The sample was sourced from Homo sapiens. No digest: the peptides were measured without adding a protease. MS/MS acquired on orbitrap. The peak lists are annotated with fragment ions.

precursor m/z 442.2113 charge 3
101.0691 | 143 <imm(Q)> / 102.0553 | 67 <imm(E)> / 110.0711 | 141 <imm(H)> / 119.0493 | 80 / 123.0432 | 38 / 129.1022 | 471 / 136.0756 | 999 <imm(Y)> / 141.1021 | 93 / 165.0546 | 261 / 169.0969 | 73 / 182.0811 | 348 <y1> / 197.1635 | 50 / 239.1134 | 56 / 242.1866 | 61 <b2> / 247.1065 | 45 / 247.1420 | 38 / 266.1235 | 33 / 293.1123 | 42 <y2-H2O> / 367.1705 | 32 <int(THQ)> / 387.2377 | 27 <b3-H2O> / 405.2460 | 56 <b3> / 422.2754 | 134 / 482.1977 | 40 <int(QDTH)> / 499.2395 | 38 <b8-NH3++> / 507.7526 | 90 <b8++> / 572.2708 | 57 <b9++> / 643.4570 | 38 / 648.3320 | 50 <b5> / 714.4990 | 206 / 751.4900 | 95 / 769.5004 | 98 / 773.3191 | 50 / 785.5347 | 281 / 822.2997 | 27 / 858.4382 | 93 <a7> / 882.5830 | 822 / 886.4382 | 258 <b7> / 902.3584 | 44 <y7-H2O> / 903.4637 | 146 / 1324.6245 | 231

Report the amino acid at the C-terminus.
It is tyrosine (Y).

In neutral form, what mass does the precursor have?
From (m/z − 1.00728) × 3 we get 1323.612 Da.

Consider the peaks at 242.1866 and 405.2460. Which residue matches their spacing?
Gap 163.0594: tyrosine (Y), residue mass 163.0633.

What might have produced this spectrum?
1. KLYQDTHQEY (confident)